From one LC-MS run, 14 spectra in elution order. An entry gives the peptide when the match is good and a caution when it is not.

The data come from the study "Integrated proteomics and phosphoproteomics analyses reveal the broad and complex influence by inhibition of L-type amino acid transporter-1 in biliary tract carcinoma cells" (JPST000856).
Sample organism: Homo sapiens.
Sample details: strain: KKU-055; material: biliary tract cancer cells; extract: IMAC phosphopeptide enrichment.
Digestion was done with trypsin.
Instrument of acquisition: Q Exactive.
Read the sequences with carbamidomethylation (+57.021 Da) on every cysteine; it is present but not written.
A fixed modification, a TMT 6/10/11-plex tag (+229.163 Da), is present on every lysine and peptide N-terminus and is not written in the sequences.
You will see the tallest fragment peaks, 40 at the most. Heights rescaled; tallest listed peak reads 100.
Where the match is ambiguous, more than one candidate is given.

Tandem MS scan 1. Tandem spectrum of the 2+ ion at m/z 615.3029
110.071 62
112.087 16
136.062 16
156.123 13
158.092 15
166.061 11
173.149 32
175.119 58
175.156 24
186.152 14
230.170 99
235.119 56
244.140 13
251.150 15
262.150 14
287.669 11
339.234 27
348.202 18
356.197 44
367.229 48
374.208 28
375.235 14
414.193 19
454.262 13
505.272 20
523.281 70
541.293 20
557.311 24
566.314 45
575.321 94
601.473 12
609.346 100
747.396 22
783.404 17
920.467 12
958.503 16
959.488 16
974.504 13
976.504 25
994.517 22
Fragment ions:
- y1, 175.119
- y2, 262.150
- y3, 375.235
- y5, 609.346
- b1, 367.229
- b2, 454.262
- y1-17, 158.092
- y2-18, 244.140
- b3-98, 523.281
- a1, 339.234
- precursor-98^2, 566.314
- PHI internal, 348.202
- Imm-H, 110.071
- Imm-R-17, 112.087
- cleaved tag, 230.170
Putative IDs: {"HSS(ph)PHISR": "near certain, 99%"}
Precursor error: -0.3 ppm | Matched intensity: 51% | Taxon: Homo sapiens

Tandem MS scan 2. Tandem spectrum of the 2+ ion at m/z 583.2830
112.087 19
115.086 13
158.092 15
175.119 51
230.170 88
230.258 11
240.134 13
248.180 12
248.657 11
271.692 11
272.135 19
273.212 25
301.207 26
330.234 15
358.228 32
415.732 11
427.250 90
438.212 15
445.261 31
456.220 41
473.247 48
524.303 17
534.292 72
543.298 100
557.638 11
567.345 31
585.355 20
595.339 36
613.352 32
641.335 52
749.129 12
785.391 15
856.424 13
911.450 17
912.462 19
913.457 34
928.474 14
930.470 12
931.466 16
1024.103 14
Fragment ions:
- y1, 175.119
- y4, 473.247
- y6, 641.335
- b1, 301.207
- b2, 358.228
- y1-17, 158.092
- y2-17, 272.135
- y4-17, 456.220
- b3-98, 427.250
- b4-98, 524.303
- b5-98, 595.339
- a1, 273.212
- a2, 330.234
- precursor-98^2, 534.292
- Imm-R-17, 112.087
- cleaved tag, 230.170
Putative IDs: {"AGS(ph)PAPSNR": "near certain, 99%"}
Precursor error: +2.0 ppm | Matched intensity: 57% | Taxon: Homo sapiens

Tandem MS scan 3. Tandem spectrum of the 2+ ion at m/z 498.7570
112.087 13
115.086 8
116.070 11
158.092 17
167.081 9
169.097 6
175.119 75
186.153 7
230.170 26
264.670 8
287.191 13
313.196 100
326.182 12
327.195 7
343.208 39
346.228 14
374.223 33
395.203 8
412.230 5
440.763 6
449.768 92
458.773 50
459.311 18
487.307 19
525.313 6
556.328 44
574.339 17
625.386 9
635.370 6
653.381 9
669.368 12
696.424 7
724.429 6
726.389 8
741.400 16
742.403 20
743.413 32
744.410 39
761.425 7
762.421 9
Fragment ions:
- y1, 175.119
- y3, 343.208
- b1, 287.191
- b2, 374.223
- b3, 487.307
- y1-17, 158.092
- y3-17, 326.182
- y4-98, 412.230
- y5-98, 525.313
- b4-98, 556.328
- b5-98, 653.381
- a2, 346.228
- a3, 459.311
- precursor-98^2, 449.768
- PA internal, 169.097
- Imm-R-17, 112.087
- cleaved tag, 230.170
Putative IDs: {"GSLS(ph)PAR": "near certain, 99%"}
Precursor error: -1.0 ppm | Matched intensity: 52%

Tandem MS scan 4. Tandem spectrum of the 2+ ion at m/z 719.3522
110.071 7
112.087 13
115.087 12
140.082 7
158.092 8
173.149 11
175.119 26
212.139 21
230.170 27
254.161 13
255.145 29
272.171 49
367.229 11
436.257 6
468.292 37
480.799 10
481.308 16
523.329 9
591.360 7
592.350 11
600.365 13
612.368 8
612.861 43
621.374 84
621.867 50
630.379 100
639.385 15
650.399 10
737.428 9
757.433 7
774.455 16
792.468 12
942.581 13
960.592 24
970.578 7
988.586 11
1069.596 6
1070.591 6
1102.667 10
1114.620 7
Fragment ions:
- y1, 175.119
- y2, 272.171
- y4, 468.292
- b1, 367.229
- b2, 523.329
- y1-17, 158.092
- y2-18, 254.161
- y2-17, 255.145
- y6-98, 650.399
- b3-98, 592.350
- Imm-H, 110.071
- Imm-R-17, 112.087
- cleaved tag, 230.170
Putative IDs: {"HRS(ph)LS(ph)PVPR": "near certain, 99%"}
Precursor error: +0.3 ppm | Matched intensity: 32% | Taxon: Homo sapiens

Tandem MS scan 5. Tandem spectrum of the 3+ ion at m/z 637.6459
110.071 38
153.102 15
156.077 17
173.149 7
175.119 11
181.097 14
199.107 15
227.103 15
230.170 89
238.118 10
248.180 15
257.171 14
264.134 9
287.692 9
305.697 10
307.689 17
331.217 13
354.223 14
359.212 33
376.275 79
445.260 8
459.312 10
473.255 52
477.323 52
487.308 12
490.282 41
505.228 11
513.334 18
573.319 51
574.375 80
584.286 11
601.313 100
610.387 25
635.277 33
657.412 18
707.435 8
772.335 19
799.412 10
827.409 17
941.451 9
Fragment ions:
- y1, 376.275
- y2, 477.323
- y3, 574.375
- y3^2, 287.692
- b1, 359.212
- b2, 473.255
- b3, 601.313
- b5, 827.409
- b6, 941.451
- y2-18, 459.312
- y4-98, 657.412
- b3-17, 584.286
- a1, 331.217
- a2, 445.260
- a3, 573.319
- a5, 799.412
- PT-18 internal, 181.097
- PT internal, 199.107
- PE internal, 227.103
- cleaved tag, 230.170
Putative IDs: {"ENQPENSQT(ph)PTK": "very likely, 90%", "ENQPENS(ph)QTPTK": "long shot, 10%"}
The site of the modification is ambiguous.
Precursor error: -1.5 ppm | Matched intensity: 67% | Taxon: Homo sapiens

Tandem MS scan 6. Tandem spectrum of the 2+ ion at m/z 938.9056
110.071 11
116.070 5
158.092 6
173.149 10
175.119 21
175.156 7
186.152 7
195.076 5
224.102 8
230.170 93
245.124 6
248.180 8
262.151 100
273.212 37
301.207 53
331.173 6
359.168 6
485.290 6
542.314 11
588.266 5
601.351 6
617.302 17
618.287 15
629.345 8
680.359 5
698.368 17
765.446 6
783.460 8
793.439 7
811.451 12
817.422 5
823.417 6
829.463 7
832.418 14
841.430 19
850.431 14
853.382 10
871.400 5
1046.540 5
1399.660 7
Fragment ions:
- y1, 175.119
- y2, 262.151
- y6, 617.302
- b1, 301.207
- b3, 485.290
- b4, 542.314
- b5, 629.345
- b7, 829.463
- y1-17, 158.092
- y2-17, 245.124
- y3-17, 359.168
- b6-18, 698.368
- b7-18, 811.451
- a1, 273.212
- a5, 601.351
- cleaved tag, 230.170
Putative IDs: {"APSGSSLPS(ph)S(ph)PGSNSR": "very likely, 85%", "APSGSS(ph)LPSS(ph)PGSNSR": "long shot, 5%"}
The site of the modification is ambiguous.
Precursor error: -0.1 ppm | Matched intensity: 67% | Taxon: Homo sapiens

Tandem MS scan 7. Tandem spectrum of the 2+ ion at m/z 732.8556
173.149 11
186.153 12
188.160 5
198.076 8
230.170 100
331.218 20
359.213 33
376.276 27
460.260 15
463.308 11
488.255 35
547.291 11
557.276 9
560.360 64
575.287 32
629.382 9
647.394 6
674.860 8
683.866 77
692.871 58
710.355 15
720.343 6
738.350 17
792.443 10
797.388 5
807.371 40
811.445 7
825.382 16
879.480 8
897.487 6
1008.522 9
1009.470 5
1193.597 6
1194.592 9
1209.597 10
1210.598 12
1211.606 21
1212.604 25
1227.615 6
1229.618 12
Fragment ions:
- y1, 376.276
- y2, 463.308
- y3, 560.360
- b1, 359.213
- b2, 488.255
- b3, 575.287
- b4, 738.350
- y4-98, 629.382
- y5-98, 792.443
- y6-98, 879.480
- y7-98, 1008.522
- b3-18, 557.276
- b4-18, 720.343
- b5-98, 807.371
- a1, 331.218
- a2, 460.260
- a3, 547.291
- a4, 710.355
- precursor-98^2, 683.866
- cleaved tag, 230.170
Putative IDs: {"EESYS(ph)PSK": "near certain, 99%"}
Precursor error: +1.1 ppm | Matched intensity: 69% | Taxon: Homo sapiens

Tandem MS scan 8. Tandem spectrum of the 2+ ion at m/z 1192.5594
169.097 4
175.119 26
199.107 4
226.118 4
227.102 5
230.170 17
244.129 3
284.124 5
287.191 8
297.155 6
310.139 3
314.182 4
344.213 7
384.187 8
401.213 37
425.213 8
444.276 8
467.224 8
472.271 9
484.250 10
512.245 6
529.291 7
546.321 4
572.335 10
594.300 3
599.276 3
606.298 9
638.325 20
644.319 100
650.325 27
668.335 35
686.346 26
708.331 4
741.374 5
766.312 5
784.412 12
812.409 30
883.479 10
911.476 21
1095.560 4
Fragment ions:
- y1, 175.119
- y3, 401.213
- y6, 766.312
- b1, 287.191
- b2, 344.213
- b3, 472.271
- b4, 529.291
- b5, 644.319
- b6, 741.374
- b7, 812.409
- b8, 911.476
- y3-17, 384.187
- y4-98, 484.250
- y6-98, 668.335
- a3, 444.276
- a7, 784.412
- a8, 883.479
- PA internal, 169.097
- PE-28 internal, 199.107
- QP internal, 226.118
- PE internal, 227.102
- DPA internal, 284.124
- PAQ internal, 297.155
- PAQQ internal, 425.213
- cleaved tag, 230.170
Putative IDs: {"GGQGDPAVPAQQPADPST(ph)PER": "near certain, 98%"}
Precursor error: +1.4 ppm | Matched intensity: 74% | Taxon: Homo sapiens

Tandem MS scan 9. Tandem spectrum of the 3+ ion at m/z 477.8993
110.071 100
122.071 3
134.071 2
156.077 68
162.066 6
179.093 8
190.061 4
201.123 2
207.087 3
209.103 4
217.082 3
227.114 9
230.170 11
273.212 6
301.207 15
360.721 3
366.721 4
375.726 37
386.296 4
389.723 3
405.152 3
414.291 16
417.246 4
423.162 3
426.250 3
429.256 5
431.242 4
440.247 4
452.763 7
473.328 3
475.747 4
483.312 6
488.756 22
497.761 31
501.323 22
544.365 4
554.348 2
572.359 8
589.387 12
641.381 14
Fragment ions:
- y1, 156.077
- y2, 227.114
- b1, 301.207
- b2, 414.291
- b3, 501.323
- b4, 572.359
- y2-18, 209.103
- b3-18, 483.312
- b4-18, 554.348
- b5-98, 641.381
- b6-98^2, 389.723
- b7-98^2, 440.247
- b8-98^2, 497.761
- a1, 273.212
- a2, 386.296
- a3, 473.328
- a4, 544.365
- LS internal, 201.123
- TD internal, 217.082
- Imm-H, 110.071
- cleaved tag, 230.170
Putative IDs: {"ALSAS(ph)HTDLAH": "very likely, 90%", "ALSASHT(ph)DLAH": "long shot, 10%"}
The site of the modification is ambiguous.
Precursor error: +0.2 ppm | Matched intensity: 71%

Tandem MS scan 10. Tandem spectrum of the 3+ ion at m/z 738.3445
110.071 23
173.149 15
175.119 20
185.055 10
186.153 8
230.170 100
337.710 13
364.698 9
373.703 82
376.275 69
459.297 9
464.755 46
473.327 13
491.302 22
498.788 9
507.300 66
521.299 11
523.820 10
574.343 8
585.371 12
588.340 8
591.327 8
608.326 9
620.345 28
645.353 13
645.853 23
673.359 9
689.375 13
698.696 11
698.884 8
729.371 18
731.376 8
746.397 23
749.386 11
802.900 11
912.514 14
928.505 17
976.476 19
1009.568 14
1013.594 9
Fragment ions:
- y1, 376.275
- y2, 491.302
- y3, 620.345
- y4, 749.386
- b5, 746.397
- b5^2, 373.703
- y4-18, 731.376
- y7-98, 976.476
- b5-17, 729.371
- b5-18^2, 364.698
- b7-98, 928.505
- b7-98^2, 464.755
- b8-98^2, 521.299
- cleaved tag, 230.170
Putative IDs: {"RASSDLS(ph)IASS(ph)EEDK": "likely, 65%", "RASSDLS(ph)IAS(ph)SEEDK": "long shot, 30%"}
The site of the modification is ambiguous.
Taxon: Homo sapiens

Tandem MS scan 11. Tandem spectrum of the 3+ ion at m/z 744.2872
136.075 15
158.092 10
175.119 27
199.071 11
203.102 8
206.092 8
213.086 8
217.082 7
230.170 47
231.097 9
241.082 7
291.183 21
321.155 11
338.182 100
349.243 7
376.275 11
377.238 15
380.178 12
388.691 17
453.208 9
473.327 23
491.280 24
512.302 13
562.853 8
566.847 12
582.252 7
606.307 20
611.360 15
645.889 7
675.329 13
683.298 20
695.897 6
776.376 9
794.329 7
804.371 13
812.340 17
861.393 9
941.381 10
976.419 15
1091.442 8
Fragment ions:
- y1, 175.119
- y2, 338.182
- y3, 453.208
- y4, 582.252
- y5, 683.298
- y6, 812.340
- y7, 941.381
- b1, 377.238
- b2, 491.280
- b3, 606.307
- y1-17, 158.092
- y2-17, 321.155
- y6-18, 794.329
- b4-98, 675.329
- b5-98, 804.371
- b6-98, 861.393
- b7-98, 976.419
- b8-98, 1091.442
- a1, 349.243
- DT-18 internal, 199.071
- TE-28 internal, 203.102
- TE-18 internal, 213.086
- DT internal, 217.082
- TE internal, 231.097
- Imm-Y, 136.075
- cleaved tag, 230.170
Putative IDs: {"FNDS(ph)EGDDTEETEDYR": "near certain, 99%"}
Precursor error: -1.3 ppm | Matched intensity: 73% | Taxon: Homo sapiens

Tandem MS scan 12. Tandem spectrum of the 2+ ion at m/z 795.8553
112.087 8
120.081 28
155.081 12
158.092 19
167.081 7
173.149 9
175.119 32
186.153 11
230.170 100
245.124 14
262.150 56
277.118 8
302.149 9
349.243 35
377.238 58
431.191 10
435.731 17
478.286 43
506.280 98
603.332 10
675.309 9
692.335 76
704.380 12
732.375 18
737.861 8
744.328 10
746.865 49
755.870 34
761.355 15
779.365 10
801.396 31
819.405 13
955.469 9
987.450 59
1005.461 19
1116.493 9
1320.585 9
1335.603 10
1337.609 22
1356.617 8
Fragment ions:
- y1, 175.119
- y2, 262.150
- y6, 692.335
- b1, 377.238
- b2, 506.280
- b3, 603.332
- b4, 732.375
- y1-17, 158.092
- y2-17, 245.124
- y6-17, 675.309
- y7-98, 761.355
- y9-98, 987.450
- y10-98, 1116.493
- b5-98, 801.396
- b7-98, 955.469
- a1, 349.243
- a2, 478.286
- a4, 704.380
- precursor-98^2, 746.865
- PG internal, 155.081
- FE internal, 277.118
- PGF internal, 302.149
- PGFE internal, 431.191
- Imm-R-17, 112.087
- Imm-F, 120.081
- cleaved tag, 230.170
Putative IDs: {"FEPES(ph)PGFESR": "near certain, 99%"}
Precursor error: -0.3 ppm | Matched intensity: 82% | Taxon: Homo sapiens

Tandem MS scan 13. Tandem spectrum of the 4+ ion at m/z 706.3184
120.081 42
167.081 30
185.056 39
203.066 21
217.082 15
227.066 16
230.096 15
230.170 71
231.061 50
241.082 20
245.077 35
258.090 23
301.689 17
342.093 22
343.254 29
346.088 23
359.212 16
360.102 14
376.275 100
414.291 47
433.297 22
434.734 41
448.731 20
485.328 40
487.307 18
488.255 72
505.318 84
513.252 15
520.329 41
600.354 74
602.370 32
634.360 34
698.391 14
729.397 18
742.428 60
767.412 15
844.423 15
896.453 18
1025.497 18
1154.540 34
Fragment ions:
- y1, 376.275
- y2, 505.318
- y3, 602.370
- y3^2, 301.689
- b1, 359.212
- b2, 488.255
- b4, 698.391
- y2-18, 487.307
- y5-98, 742.428
- b5-98, 767.412
- b6-98, 896.453
- b7-98, 1025.497
- b8-98, 1154.540
- cleaved tag, 230.170
Putative IDs: {"EEPLS(ph)EEEPCTSTAIAS(ph)PEK": "near certain, 98%"}
Precursor error: +0.8 ppm | Matched intensity: 43% | Taxon: Homo sapiens

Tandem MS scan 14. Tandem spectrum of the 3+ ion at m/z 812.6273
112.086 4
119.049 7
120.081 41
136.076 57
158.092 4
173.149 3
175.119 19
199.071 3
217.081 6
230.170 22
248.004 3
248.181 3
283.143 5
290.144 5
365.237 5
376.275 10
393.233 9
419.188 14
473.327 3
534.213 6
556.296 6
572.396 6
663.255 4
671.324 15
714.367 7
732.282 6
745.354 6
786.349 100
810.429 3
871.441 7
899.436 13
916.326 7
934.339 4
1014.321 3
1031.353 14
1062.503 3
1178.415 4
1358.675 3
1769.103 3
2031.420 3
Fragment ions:
- y1, 175.119
- y2, 290.144
- y3, 419.188
- y4, 534.213
- y5, 663.255
- b1, 393.233
- b2, 556.296
- b3, 671.324
- b4, 786.349
- b5, 899.436
- b6, 1062.503
- y1-17, 158.092
- y6-98, 732.282
- a1, 365.237
- a5, 871.441
- Imm-R-17, 112.086
- Imm-F, 120.081
- Imm-Y, 136.076
- cleaved tag, 230.170
Putative IDs: {"YYDDIYFDS(ph)DS(ph)EDEDR": "toss-up, 45%", "YYDDIY(ph)FDSDS(ph)EDEDR": "toss-up, 45%", "YYDDIY(ph)FDS(ph)DSEDEDR": "long shot, 10%"}
The site of the modification is ambiguous.
Taxon: Homo sapiens